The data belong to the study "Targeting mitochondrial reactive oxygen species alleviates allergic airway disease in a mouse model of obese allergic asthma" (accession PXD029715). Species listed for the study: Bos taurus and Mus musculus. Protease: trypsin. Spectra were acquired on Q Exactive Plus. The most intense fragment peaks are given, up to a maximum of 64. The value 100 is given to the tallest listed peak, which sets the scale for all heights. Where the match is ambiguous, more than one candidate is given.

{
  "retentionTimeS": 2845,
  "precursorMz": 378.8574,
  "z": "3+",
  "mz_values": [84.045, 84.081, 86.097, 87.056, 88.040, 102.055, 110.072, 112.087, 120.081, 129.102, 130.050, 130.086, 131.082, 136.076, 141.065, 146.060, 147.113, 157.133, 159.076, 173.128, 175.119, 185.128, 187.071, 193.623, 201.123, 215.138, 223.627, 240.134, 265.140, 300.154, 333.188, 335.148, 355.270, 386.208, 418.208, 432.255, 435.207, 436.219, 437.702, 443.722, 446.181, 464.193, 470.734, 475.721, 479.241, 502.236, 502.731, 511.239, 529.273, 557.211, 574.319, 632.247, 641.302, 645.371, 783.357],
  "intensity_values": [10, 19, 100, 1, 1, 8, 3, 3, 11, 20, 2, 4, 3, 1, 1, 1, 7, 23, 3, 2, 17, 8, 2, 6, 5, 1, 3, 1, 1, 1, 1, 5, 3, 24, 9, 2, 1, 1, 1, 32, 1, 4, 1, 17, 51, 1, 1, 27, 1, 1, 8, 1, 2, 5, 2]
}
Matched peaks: 175.119 is y1+ +R, 223.627 is y3++ +RD, 418.208 is y6++ +LM(+15.99)E, 475.721 is y7++ +D, 511.239 is y8++ +A, 185.128 is b2+ +LA, 300.154 is b3+ +D, 386.208 is y6-CH4SO++, 443.722 is y7-CH4SO++, 479.241 is y8-CH4SO++, 502.236 is y8-H2O++, 502.731 is y8-NH3++, 157.133 is a2+, 159.076 is int(AD-CO), 187.071 is int(AD), 84.045 is E-H2O immonium, 86.097 is L/I immonium, 88.040 is D immonium, 102.055 is E immonium, 112.087 is R-NH3 immonium
Candidates, best first:
1. LADLM(+15.99)ERDR | 95%
PTMs: oxidation on M5 | Molecular formula: C45H79N15O17S | Calculated mass: 1133.5499 Da | Intensity explained: 73% | Precursor neutral mass: 1133.550 Da | Order taken from the database: L4-E6, R7-D8